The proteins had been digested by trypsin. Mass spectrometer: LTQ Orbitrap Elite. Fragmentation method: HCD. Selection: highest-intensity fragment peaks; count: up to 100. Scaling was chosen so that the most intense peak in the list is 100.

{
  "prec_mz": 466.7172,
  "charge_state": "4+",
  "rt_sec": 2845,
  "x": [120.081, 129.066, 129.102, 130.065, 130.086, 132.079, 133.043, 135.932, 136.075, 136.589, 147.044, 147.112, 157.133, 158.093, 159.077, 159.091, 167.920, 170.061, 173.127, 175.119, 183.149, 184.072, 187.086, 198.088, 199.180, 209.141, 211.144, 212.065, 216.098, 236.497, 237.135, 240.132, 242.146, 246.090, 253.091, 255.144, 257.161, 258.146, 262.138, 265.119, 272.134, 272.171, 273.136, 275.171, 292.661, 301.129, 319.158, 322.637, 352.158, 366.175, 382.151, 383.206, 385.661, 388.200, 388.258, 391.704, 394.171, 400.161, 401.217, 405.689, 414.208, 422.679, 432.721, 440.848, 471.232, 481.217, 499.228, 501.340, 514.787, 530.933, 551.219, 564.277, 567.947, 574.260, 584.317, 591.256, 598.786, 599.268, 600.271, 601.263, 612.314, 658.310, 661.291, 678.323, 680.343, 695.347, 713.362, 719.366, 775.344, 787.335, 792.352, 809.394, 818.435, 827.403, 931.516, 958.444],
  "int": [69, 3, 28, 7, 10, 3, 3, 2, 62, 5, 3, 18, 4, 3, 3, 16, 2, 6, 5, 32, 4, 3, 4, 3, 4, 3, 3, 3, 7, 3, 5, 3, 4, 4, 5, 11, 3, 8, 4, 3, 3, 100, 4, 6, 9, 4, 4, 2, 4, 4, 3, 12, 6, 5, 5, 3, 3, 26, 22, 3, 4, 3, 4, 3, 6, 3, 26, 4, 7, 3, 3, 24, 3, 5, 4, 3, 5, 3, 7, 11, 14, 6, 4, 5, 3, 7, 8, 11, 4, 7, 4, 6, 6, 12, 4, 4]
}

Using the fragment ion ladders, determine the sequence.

The precursor is at m/z 466.7172, its charge is 4+, and its neutral mass is 1862.840 Da.

In the y series, reading runs from the C-terminus and begins at water plus a proton (19.018):
y1 175.119: +156.101 = R
y2 272.171: +97.052 = P
y3 401.217: +129.046 = E
y4 564.277: +163.060 = Y
y5 678.323: +114.046 = N
What is left from the last y ion to MH+: 1185.52 = a gap, left open

b series, read from the N-terminus, beginning at a proton (1.007):
b? 400.161: +399.154 = a gap, left open
b? 499.228: +99.067 = V
b? 612.314: +113.086 = L/I
b? 713.362: +101.048 = T
b? 827.403: +114.041 = N
b? 958.444: +131.041 = M

The complement of y 678.323 lies 228.09 from b 958.444: a gap that fits M + P, or N + N (order open)

From these steps alone: <gap 399.154>VLTNM<gap 228.09>NYEPR. Mass does not tell L from I, so L stands for either.

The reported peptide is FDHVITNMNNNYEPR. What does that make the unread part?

399.154: FDH, 399.154 by calculation
228.09: NN, 228.086 by calculation
The peptide's calculated mass is 1862.837 Da.

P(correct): 99%
Peak identities:
* 120.081 = F immonium
* 136.075 = Y immonium
* 136.589 = y2++
* 158.093 = y1-NH3+
* 175.119 = y1+
* 198.088 = int(TN-H2O)
* 209.141 = int(HV-CO)
* 216.098 = int(TN)
* 237.135 = int(HV)
* 246.090 = int(NM)
* 253.091 = int(DH)
* 255.144 = y2-NH3+
* 272.171 = y2+
* 382.151 = b3-H2O+
* 383.206 = y3-H2O+
* 400.161 = b3+
* 401.217 = y3+
* 405.689 = b7-NH3++
* 414.208 = b7++
* 471.232 = a4+
* 481.217 = b4-H2O+
* 499.228 = b4+
* 564.277 = y4+
* 584.317 = a5+
* 612.314 = b5+
* 661.291 = y5-NH3+
* 678.323 = y5+
* 695.347 = b6-H2O+
* 713.362 = b6+
* 809.394 = b7-H2O+
* 827.403 = b7+
* 958.444 = b8+